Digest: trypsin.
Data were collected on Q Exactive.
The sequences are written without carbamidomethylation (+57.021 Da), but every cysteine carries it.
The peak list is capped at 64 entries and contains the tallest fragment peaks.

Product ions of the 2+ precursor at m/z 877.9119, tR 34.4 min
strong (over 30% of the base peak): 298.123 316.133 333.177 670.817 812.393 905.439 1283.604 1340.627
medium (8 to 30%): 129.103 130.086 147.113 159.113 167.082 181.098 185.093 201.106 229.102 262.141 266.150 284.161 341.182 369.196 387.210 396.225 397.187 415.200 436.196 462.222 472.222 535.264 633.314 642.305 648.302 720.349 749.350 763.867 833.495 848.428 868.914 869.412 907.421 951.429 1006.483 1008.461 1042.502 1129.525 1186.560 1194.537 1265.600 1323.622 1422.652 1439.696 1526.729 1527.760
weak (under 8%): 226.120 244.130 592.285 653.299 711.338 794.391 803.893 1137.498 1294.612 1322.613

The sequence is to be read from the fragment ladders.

The precursor ion at m/z 877.9119 carries charge 2+, so its neutral mass is 1753.809 Da.

y-ion ladder, read starting at the C-terminus, from H2O plus a proton (19.018):
y1 147.113: +128.095 = K
y2 262.141: +115.028 = D
y3 333.177: +71.036 = A
y4 462.222: +129.045 = E
y5 648.302: +186.080 = W
y6 749.350: +101.048 = T
y(n) 905.439: +156.089 = a gap (could be R, or G + V, in either order)
y(n) 1042.502: +137.063 = H
y(n) 1129.525: +87.023 = S
y(n) 1186.560: +57.035 = G
y(n) 1283.604: +97.044 = P
y(n) 1340.627: +57.023 = G
y(n) 1439.696: +99.069 = V
y(n) 1526.729: +87.033 = S
From the final y ion to the whole peptide (MH+): 228.09 = a gap (could be M + P, or N + N, in either order)

Reading the b ions from the N-terminus, with a proton (1.007) as the start:
b2 229.102: +228.095 = a gap (could be D + L/I, or E + V, or M + P, or N + N, in either order)
b3 316.133: +87.031 = S
b4 415.200: +99.067 = V
b5 472.222: +57.022 = G
b(n) 907.421: +435.199 = residues left unassigned
b(n) 1006.483: +99.062 = V
b(n) 1422.652: +416.169 = residues left unassigned
Last b ion to whole peptide (MH+, less water): 314.15 = a gap (could be Q + W, in either order)

Given the precursor mass, the b ion at 907.421 and the y ion at 905.439 break bonds that are 57.04 apart: G

Partial sequence: (228.095 Da)SVGPGSHGVTWEADK.

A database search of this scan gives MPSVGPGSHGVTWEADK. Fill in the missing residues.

Gap 228.095 -> MP (228.093)
Peptide mass: 1753.809 Da (calculated).

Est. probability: 0.99
Labelled peaks:
m/z 129.103: y1-H2O
m/z 130.086: y1-NH3
m/z 147.113: y1
m/z 167.082: PS-H2O internal
m/z 185.093: PS internal
m/z 201.106: a2
m/z 229.102: b2
m/z 244.130: y2-H2O
m/z 262.141: y2
m/z 266.150: PSV-H2O internal
m/z 284.161: PSV internal
m/z 298.123: b3-H2O
m/z 316.133: b3
m/z 333.177: y3
m/z 341.182: PSVG internal
m/z 387.210: a4
m/z 397.187: b4-H2O
m/z 415.200: b4
m/z 436.196: PGSHG internal
m/z 462.222: y4
m/z 472.222: b5
m/z 535.264: PGSHGV internal
m/z 642.305: y12++
m/z 648.302: y5
m/z 670.817: y13++
m/z 720.349: y14++
m/z 749.350: y6
m/z 763.867: y15++
m/z 812.393: y16++
m/z 868.914: precursor-H2O++
m/z 869.412: precursor-H2O++ isotope
m/z 905.439: y8
m/z 907.421: b10
m/z 1006.483: b11
m/z 1042.502: y9
m/z 1129.525: y10
m/z 1186.560: y11
m/z 1265.600: y12-H2O
m/z 1283.604: y12
m/z 1322.613: y13-H2O
m/z 1323.622: y13-H2O isotope
m/z 1340.627: y13
m/z 1422.652: b14
m/z 1439.696: y14
m/z 1526.729: y15